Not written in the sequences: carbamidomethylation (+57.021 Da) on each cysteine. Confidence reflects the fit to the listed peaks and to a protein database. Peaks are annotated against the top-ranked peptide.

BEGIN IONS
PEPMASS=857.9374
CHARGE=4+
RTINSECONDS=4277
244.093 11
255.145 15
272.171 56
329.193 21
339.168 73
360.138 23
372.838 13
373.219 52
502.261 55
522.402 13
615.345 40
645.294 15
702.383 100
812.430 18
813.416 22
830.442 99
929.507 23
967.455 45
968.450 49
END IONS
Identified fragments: y2-NH3 at 255.145; y2 at 272.171; b3 at 360.138; y3 at 373.219; y4 at 502.261; y5 at 615.345; y6 at 702.383; y7-H2O at 812.430; y7-NH3 at 813.416; y7 at 830.442; y8 at 929.507
Possible identities:
1. TEEFLQEAKGKNVVGTYSIEEFVQSLETPR - 90%
Modified residues: none
Mass error: +1.7 ppm
Share of listed intensity explained: 68%
Bond coverage: 8 of 29
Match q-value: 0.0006
Protein match: 6-phosphogluconate dehydrogenase, NADP(+)-dependent, decarboxylating (gndA, P80859)
Location: 39-68
Observed mass: 3427.720 Da

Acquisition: The sample material stems from Bacillus subtilis. Sample details: extract: phosphopeptide enrichment. Enzyme: trypsin. Data were collected on TripleTOF 5600.